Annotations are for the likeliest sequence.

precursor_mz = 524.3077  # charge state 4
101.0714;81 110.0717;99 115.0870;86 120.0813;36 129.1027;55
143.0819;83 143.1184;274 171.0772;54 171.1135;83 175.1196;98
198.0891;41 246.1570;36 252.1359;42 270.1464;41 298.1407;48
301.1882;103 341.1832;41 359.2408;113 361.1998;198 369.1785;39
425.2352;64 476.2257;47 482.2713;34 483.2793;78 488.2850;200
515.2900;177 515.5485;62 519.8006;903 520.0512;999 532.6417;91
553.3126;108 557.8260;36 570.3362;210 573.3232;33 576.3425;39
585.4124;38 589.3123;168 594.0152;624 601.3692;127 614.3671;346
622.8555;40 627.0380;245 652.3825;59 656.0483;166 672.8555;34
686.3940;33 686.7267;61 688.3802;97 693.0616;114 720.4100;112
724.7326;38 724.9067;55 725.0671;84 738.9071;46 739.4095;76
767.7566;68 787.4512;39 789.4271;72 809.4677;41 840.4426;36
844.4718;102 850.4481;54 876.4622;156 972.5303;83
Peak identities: 101.0714 a1 | 143.1184 int(VA-CO) | 171.1135 int(VA) | 175.1196 y1 | 198.0891 b2-H2O | 246.1570 y2 | 298.1407 b3-NH3 | 301.1882 y5 2+ | 359.2408 y3 | 369.1785 b4-NH3 | 425.2352 b8-H2O 2+ | 482.2713 b9-NH3 2+ | 488.2850 y4 | 519.8006 p-H2O 4+ | 520.0512 p-NH3 4+ | 532.6417 y13 3+ | 557.8260 y9 2+ | 570.3362 y14 3+ | 594.0152 y15 3+ | 601.3692 y5 | 614.3671 y10 2+ | 627.0380 y16 3+ | 656.0483 y17 3+ | 720.4100 y12 2+ | 738.9071 b13-NH3 2+ | 739.4095 b13-NH3 2+ iso1 | 787.4512 y6 | 844.4718 y7 | 850.4481 b8-NH3 | 972.5303 y8
ID: QSVALRPDLK(+14.02)QGWLELAR - probable, 90%
PTMs: methylation on K10
Formula: C94H156N28O26
Monoisotopic mass: 2093.1746 Da
Mass error: +12.9 ppm
Organism: Nitratidesulfovibrio vulgaris

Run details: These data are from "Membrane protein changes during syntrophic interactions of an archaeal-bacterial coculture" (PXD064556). Species listed for the study: Nitratidesulfovibrio vulgaris str. Hildenborough and Methanococcus maripaludis S2. Recorded for this sample: material: whole cells; medium: CCMA medium, anaerobic, 37 °C; time: stationary phase. Protease: trypsin. Instrument: Orbitrap Exploris 480 (fragmentation by HCD).